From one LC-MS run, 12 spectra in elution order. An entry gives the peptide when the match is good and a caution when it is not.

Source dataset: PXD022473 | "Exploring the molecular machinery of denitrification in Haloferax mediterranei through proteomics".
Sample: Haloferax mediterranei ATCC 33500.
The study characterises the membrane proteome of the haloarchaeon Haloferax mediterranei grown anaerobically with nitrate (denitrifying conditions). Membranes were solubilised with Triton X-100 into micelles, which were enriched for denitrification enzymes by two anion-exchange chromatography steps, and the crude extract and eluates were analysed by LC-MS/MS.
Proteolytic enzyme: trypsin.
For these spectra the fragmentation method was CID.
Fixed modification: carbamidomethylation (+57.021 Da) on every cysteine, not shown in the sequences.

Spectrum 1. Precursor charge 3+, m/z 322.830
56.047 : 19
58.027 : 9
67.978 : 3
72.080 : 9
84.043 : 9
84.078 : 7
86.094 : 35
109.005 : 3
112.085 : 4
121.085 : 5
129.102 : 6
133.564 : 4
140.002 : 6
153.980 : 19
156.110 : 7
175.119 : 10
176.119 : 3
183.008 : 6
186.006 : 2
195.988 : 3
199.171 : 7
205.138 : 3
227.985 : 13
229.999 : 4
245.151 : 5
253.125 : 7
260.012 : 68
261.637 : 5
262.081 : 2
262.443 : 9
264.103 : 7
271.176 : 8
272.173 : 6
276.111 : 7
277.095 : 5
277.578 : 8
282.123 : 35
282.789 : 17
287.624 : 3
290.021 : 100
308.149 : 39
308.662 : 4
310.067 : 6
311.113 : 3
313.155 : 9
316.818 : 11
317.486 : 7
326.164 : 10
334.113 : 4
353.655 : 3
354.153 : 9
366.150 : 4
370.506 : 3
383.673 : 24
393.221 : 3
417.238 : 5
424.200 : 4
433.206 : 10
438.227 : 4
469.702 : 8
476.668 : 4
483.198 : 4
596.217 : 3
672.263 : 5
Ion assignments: none
Putative peptide: unidentified
Precursor neutral mass: 965.468 Da

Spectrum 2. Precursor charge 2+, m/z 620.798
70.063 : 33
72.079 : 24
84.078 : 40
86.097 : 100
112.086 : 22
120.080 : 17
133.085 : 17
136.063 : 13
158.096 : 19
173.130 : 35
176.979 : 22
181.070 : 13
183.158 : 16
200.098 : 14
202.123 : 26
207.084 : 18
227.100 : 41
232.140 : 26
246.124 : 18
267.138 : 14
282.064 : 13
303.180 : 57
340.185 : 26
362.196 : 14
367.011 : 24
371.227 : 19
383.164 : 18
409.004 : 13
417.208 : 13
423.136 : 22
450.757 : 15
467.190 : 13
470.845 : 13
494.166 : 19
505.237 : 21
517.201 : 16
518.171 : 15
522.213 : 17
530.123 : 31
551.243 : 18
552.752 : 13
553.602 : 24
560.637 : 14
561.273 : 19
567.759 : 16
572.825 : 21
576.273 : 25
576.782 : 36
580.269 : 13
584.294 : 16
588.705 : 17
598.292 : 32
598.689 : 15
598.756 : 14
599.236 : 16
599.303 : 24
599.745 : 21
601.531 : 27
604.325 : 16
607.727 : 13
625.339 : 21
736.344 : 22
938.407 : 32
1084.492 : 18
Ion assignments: none
Putative peptide: unassigned
Precursor neutral mass: 1239.581 Da

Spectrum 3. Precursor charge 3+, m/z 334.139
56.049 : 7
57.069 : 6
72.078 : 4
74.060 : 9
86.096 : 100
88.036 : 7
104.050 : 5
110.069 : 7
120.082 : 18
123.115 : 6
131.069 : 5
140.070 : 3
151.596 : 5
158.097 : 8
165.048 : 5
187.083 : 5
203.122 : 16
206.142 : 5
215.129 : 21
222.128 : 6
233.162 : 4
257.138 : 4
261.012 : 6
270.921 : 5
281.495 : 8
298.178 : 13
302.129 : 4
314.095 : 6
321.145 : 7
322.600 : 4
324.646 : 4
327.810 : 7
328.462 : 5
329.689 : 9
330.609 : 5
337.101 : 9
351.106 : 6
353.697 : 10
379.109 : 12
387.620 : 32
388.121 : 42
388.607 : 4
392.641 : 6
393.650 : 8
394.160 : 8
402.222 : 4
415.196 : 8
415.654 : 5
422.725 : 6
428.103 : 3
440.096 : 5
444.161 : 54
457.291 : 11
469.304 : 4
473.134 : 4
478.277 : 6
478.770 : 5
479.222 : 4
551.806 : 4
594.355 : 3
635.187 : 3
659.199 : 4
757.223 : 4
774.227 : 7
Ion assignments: none
Putative peptide: not identified
Precursor neutral mass: 999.395 Da

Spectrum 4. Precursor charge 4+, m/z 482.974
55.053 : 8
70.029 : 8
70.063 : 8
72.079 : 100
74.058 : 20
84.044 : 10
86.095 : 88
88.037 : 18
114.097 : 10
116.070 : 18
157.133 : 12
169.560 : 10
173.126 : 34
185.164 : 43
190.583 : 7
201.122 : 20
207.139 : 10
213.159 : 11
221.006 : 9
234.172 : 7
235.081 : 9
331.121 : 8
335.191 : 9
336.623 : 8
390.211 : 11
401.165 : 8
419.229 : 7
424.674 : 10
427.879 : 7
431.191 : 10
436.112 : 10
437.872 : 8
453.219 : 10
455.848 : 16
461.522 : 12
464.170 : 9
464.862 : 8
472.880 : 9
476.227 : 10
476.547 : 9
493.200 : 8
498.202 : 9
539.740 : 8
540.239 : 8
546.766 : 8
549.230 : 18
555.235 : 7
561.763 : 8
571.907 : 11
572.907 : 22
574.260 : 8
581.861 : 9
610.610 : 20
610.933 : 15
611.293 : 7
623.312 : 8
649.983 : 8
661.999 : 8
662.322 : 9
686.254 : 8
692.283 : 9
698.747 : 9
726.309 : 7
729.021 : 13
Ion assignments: none
Putative peptide: unidentified
Precursor neutral mass: 1927.867 Da

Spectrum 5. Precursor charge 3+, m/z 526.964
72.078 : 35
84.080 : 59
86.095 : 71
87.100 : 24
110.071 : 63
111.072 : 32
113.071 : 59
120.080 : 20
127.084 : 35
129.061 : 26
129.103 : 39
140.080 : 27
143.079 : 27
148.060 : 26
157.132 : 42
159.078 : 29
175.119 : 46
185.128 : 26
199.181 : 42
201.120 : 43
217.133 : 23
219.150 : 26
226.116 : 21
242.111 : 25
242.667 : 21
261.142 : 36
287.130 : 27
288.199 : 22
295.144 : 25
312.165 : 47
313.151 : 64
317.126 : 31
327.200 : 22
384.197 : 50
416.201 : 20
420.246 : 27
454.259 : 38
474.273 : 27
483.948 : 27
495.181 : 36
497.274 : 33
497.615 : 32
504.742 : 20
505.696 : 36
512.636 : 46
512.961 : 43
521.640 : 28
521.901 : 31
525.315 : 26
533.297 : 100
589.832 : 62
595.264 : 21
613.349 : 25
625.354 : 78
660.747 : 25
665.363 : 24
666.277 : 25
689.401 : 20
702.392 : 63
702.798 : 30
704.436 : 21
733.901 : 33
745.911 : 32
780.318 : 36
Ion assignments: 148.06 = y1 +E | 261.14 = y2 +L | 497.27 = y4 +VH | 665.36 = y6 +PA | 533.30 = y9^2 +PFR | 589.83 = y10^2 +I | 625.35 = y11^2 +A | 474.27 = y12^3 +K[Carbamyl] | 159.08 = b2 +AS | 702.39 = y12-NH3^2 | 745.91 = y13-NH3^2 | 312.17 = b3-H2O | 313.15 = b3-NH3 | 72.08 = imm. V | 86.10 = imm. L/I | 110.07 = imm. H | 120.08 = imm. F
Putative peptide: ASK[Carbamyl]AIPFRPAVHLE
Confidence: more likely than not
Could also be: [Carbamyl]-ASKAIPFRPAVHLE [less likely]
The site of the modification is ambiguous.
Precursor neutral mass: 1577.870 Da

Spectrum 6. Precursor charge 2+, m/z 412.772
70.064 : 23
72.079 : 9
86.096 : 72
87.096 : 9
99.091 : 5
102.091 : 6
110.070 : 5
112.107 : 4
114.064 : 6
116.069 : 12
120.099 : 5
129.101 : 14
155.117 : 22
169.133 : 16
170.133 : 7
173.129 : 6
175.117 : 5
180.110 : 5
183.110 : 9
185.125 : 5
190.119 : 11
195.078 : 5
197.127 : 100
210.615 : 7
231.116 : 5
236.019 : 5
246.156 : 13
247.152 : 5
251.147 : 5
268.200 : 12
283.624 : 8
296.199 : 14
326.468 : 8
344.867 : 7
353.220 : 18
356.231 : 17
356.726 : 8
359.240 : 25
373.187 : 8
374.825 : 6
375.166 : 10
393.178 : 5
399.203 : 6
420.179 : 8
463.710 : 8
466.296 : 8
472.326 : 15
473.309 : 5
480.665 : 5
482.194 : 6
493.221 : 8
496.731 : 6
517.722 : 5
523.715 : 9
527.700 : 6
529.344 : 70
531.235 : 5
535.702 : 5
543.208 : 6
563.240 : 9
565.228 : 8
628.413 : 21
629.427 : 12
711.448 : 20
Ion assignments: none
Putative peptide: unidentified
Precursor neutral mass: 823.529 Da

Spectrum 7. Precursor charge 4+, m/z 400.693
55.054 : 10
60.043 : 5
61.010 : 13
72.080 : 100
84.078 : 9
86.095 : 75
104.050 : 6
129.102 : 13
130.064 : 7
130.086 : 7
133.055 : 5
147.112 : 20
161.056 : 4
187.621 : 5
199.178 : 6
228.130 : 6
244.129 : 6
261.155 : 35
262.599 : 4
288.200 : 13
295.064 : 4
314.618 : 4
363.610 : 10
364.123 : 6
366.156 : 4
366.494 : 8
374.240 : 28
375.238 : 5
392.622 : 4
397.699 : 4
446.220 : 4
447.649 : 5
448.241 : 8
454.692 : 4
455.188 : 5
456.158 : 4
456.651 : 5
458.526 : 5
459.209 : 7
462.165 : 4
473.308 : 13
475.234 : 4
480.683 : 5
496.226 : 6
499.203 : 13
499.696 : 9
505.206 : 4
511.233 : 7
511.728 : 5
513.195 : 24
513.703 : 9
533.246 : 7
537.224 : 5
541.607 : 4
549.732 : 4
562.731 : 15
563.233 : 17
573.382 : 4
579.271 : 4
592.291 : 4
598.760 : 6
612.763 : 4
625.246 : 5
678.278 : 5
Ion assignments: 288.20 = y2 +IR | 579.27 = y4 +MC | 480.68 = y7^2 +LD[Cation:K]D | 537.22 = y8^2 +L | 199.18 = a2 | 86.10 = imm. L/I | 104.05 = imm. M
Putative peptide: LINEGLLDDMCIR with a potassium ion in place of a proton (+37.956 Da) (unlocalised)
Confidence: less likely
Could also be: none
Precursor neutral mass: 1598.743 Da

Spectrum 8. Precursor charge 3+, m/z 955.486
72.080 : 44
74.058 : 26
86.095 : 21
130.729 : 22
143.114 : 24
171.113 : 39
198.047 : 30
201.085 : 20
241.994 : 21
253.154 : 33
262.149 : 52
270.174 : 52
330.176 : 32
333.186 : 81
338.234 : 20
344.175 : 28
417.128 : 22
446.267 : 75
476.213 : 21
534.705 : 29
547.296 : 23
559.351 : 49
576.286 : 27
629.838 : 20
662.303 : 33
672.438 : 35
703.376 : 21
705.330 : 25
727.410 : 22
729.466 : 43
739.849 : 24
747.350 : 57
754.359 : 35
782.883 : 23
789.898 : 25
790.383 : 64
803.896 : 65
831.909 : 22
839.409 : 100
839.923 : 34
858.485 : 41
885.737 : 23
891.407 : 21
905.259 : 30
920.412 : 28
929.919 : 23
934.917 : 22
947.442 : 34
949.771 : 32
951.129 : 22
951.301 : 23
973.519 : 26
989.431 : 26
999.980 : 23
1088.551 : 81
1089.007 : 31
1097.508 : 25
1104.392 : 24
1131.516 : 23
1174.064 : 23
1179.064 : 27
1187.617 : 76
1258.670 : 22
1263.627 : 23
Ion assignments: 262.15 = y2 +SR | 333.19 = y3 +A | 446.27 = y4 +L | 559.35 = y5 +L | 672.44 = y6 +L | 729.47 = y7 +G | 858.49 = y8 +E | 973.52 = y9 +D | 1088.55 = y10 +D | 1187.62 = y11 +V | 1258.67 = y12 +A | 629.84 = y12^2 | 171.11 = b2 +VA | 270.17 = b3 +V | 703.38 = b8 | 1263.63 = b13 | 747.35 = b15^2 +TE | 803.90 = b16^2 +L | 839.41 = b17^2 +A | 547.30 = internal PAHAGL | 72.08 = imm. V | 86.10 = imm. L/I
Putative peptide: VAVPAHAGLTADCTELAVDDEGLLLASR
Confidence: almost certain
Could also be: none
Modified residues: only the fixed ones; Formula: C122H202N34O43S; Calculated monoisotopic mass: 2863.4386 Da; Precursor neutral mass: 2863.436 Da

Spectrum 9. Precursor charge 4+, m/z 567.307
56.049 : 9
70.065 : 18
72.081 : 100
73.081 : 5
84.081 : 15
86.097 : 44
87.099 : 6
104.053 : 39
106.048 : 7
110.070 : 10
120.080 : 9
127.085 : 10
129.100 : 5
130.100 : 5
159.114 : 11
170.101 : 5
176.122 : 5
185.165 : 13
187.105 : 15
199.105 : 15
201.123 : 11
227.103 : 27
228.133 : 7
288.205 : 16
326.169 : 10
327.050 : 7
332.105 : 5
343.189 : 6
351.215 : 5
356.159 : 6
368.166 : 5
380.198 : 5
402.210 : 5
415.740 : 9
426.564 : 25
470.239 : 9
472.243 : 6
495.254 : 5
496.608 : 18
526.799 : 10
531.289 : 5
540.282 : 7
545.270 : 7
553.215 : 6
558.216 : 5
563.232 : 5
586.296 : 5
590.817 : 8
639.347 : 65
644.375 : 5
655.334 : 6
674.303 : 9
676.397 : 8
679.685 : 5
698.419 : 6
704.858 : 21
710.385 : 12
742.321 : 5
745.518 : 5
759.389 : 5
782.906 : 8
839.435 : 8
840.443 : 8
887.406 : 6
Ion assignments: 288.21 = y2 +LR | 540.28 = y4 +HD | 639.35 = y5 +V | 710.39 = y6 +A | 839.44 = y7 +E | 590.82 = y10^2 +EVI | 426.56 = y11^3 +P | 704.86 = y12^2 +M | 470.24 = y12^3 | 782.91 = y14^2 +GV | 187.11 = b2 +VS | 759.39 = b8 | 380.20 = b8^2 | 495.25 = b10^2 +VM | 840.44 = b9-H2O | 159.11 = a2 | 326.17 = internal PEV | 70.07 = imm. P | 72.08 = imm. V | 86.10 = imm. L/I | 104.05 = imm. M | 110.07 = imm. H | 87.10 = imm. L/I 13C
Putative peptide: VSVTGSK[Carbamyl]GVMPEVIEAVHDLR
Confidence: more likely than not
Could also be: none
Precursor neutral mass: 2265.199 Da

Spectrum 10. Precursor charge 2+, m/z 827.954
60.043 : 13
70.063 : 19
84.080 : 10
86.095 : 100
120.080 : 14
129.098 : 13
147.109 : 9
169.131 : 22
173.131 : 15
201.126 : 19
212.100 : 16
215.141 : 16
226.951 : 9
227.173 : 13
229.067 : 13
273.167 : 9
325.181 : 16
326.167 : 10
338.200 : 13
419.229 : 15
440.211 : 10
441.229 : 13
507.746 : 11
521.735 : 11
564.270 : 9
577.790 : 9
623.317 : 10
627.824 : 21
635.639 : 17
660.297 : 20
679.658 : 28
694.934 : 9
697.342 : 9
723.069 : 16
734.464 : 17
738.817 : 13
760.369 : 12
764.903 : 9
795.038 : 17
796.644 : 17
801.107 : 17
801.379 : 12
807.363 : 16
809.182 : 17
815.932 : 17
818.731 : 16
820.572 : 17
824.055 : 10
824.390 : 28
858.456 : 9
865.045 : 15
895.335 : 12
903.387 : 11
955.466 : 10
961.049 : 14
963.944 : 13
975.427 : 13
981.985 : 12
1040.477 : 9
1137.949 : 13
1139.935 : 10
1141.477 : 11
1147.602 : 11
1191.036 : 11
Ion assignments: 201.13 = b2 +SL | 419.23 = b4 +AF | 824.39 = b7 +YNQ | 1147.60 = b10 +PII | 807.36 = b7-NH3 | 173.13 = a2 | 70.06 = imm. P | 86.10 = imm. L/I | 120.08 = imm. F
Putative peptide: SLAFYNQPIIQTLF
Confidence: less likely
Could also be: none
Precursor neutral mass: 1653.893 Da

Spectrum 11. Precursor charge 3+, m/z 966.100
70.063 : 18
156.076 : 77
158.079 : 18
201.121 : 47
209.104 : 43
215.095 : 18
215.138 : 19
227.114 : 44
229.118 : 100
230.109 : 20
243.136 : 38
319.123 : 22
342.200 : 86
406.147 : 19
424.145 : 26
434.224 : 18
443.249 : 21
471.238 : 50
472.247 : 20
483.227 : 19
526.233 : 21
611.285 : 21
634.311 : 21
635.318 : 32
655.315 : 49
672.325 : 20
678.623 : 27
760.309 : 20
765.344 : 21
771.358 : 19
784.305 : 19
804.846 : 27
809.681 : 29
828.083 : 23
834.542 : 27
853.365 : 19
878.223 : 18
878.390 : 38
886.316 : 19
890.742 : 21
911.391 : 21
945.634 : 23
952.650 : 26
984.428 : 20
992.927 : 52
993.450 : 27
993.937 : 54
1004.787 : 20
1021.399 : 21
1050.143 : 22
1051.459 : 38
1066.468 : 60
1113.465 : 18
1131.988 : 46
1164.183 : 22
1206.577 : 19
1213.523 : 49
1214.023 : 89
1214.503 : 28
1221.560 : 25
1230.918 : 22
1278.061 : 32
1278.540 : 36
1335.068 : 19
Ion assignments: 156.08 = y1 +H | 227.11 = y2 +A | 655.32 = y6 | 1051.46 = y10 | 526.23 = y10^2 | 1221.56 = y12 +AV | 611.29 = y12^2 | 992.93 = y19^2 | 1066.47 = y20^2 +F | 1131.99 = y21^2 +M | 229.12 = b2 +DL | 342.20 = b3 +L | 471.24 = b4 +E | 634.31 = b5 +Y | 765.34 = b6 +M | 1213.52 = b22^2 | 209.10 = y2-H2O | 201.12 = a2 | 443.25 = a4 | 70.06 = imm. P | 1214.02 = b22^2 13C
Putative peptide: DLLEYMFTEFDDGVAVGSHDPSMIAH
Confidence: highly likely
Could also be: none
Modified residues: none; Formula: C128H186N30O43S2; Calculated monoisotopic mass: 2895.2731 Da; Precursor neutral mass: 2895.278 Da; Termini: one end was not made by the enzyme

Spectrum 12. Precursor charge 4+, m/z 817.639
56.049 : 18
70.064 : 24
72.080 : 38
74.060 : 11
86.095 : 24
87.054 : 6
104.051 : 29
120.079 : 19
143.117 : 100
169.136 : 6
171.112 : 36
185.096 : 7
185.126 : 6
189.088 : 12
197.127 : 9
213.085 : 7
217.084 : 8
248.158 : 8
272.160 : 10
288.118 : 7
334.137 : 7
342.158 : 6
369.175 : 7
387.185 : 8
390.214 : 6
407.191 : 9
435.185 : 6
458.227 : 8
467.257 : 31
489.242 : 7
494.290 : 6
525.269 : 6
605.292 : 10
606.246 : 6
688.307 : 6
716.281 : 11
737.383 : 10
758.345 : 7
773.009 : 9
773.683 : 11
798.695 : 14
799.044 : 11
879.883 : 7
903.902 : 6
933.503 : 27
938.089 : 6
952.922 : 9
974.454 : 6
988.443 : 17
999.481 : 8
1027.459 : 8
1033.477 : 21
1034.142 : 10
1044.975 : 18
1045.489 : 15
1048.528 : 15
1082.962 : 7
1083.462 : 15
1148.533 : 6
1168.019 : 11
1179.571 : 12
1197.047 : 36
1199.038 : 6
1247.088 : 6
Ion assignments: 74.06 = y1^2 +K | 248.16 = y2 +T | 494.29 = y4 +FV | 737.38 = y6 +EN | 933.50 = y8 +PV | 467.26 = y8^2 | 1048.53 = y9 +D | 1179.57 = y10 +M | 1148.53 = y20^2 | 1197.05 = y21^2 +P | 171.11 = b2 +AV | 272.16 = b3 +T | 387.19 = b4 +D | 458.23 = b5 +A | 605.29 = b6 +F | 369.18 = b4-H2O | 758.35 = b8-H2O | 143.12 = a2 | 197.13 = internal VP | 213.09 = internal DP | 288.12 = internal TDA | 334.14 = internal DAF | 435.19 = internal TDAF | 70.06 = imm. P | 72.08 = imm. V | 86.10 = imm. L/I | 87.05 = imm. N | 104.05 = imm. M | 120.08 = imm. F
Putative peptide: AVTDAFGNVPSEFLDVGFALMDPVENFVTK, carrying a calcium ion in place of two protons (+37.947 Da) at an undetermined site
Confidence: about even
Could also be: none
Precursor neutral mass: 3266.527 Da